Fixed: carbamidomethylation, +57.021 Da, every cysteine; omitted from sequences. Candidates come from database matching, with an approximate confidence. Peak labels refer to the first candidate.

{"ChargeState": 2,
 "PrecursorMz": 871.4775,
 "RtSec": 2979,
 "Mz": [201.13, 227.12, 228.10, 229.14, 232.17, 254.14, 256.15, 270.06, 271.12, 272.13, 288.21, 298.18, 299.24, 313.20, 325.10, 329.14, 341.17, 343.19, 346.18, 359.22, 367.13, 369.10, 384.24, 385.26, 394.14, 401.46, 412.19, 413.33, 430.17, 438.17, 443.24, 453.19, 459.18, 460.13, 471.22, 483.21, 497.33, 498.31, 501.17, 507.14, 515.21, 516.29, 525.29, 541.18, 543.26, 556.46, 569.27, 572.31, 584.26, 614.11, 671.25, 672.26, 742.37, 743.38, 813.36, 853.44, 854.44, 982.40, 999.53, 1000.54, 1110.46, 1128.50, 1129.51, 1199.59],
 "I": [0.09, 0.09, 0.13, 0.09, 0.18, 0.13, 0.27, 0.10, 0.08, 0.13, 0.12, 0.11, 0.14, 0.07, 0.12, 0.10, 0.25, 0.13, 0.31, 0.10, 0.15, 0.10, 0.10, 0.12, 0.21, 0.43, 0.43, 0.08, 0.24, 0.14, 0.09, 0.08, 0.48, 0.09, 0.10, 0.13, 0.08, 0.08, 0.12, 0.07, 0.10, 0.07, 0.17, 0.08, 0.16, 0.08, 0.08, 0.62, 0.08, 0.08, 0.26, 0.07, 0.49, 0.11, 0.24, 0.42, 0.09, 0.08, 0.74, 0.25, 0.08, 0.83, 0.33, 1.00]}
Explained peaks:
232.17 → y2 +GR
346.18 → y3 +N
459.18 → y4 +I
572.31 → y5 +I
671.25 → y6 +V
742.37 → y7 +A
813.36 → y8 +A
999.53 → y10 +EG
1128.50 → y11 +E
1199.59 → y12 +A
256.15 → b3 +AIA
343.19 → b4 +S
430.17 → b5 +S
543.26 → b6 +L
743.38 → b8 +AE
329.14 → y3-NH3
853.44 → y9-NH3
1110.46 → y11-H2O
325.10 → b4-H2O
412.19 → b5-H2O
525.29 → b6-H2O
228.10 → a3
515.21 → a6
413.33 → b5-H2O iso1
460.13 → y4 iso1
672.26 → y6 iso1
854.44 → y9-NH3 iso1
1129.51 → y11 iso1
What it could be:
- AIASSLAEEGAAVIINGR - 0.99
Modified residues: none
Mass error: +2.0 ppm
Intensity explained: 66%
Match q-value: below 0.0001
Protein: Uncharacterized oxidoreductase YvaG (yvaG, O32229)
Protein positions: 22-39
Taxon: Bacillus subtilis
Neutral mass: 1740.940 Da

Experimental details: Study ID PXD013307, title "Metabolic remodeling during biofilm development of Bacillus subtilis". Taxonomy: Bacillus subtilis subsp. subtilis NCIB 3610 = ATCC 6051 = DSM 10. Conditions of this sample: strain: NCIB 3610; material: pellicle biofilm cells; time: 28 h. Enzyme: trypsin. Fragmentation method: HCD. Low-resolution MS/MS; allow 0.5 m/z on fragment masses.